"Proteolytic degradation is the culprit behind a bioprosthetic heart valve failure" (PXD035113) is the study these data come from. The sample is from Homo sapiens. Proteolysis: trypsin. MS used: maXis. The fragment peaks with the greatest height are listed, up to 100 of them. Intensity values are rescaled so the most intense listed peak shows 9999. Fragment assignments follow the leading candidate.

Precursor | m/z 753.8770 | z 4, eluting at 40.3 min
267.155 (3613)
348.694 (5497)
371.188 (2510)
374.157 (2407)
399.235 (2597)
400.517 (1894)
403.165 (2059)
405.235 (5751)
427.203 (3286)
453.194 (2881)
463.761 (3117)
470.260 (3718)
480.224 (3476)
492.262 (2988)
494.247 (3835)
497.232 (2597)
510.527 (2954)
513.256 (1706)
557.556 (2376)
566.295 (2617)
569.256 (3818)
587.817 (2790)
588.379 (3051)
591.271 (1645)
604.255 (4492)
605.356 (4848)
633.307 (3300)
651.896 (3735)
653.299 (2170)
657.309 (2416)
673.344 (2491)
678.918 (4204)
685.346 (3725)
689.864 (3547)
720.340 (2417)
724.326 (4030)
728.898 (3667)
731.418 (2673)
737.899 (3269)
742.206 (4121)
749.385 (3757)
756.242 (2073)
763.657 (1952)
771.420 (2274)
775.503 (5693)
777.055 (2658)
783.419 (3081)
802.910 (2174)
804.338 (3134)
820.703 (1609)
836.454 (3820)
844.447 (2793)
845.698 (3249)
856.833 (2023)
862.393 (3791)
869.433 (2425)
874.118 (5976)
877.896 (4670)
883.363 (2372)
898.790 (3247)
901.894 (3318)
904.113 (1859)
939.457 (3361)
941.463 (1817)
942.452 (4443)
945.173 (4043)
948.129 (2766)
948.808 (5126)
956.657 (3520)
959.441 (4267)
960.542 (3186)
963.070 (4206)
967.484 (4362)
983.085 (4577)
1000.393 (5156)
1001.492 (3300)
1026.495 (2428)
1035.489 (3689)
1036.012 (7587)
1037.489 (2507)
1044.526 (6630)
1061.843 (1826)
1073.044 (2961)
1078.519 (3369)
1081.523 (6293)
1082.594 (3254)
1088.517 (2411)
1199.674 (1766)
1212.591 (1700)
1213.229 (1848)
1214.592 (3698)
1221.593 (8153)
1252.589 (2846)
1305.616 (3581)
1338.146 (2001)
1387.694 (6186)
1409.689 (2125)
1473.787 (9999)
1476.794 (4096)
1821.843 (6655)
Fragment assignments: b5 = 470.26 | y4 = 492.26 | y11-NH3^2+ = 587.82 | y5 = 605.36 | b7 = 685.35 | p-H2O^4+ = 749.39 | y15^2+ = 802.91 | y27^3+ = 948.13 | b19-NH3^2+ = 959.44 | y18^2+ = 967.48 | y19-NH3^2+ = 1035.49 | y23-H2O^2+ = 1212.59 | y23^2+ = 1221.59 | b25-NH3^2+ = 1252.59 | y14 = 1473.79 | b18 = 1821.84
Proposed sequence: VADALTNAVAH(ox)VDDMPNALSALSDLHAHK, 25%; or VADALTNAVAHVDDM(ox)PNALSALSDLHAHK, 10%; or none of these, 65%
The fragments leave the site open.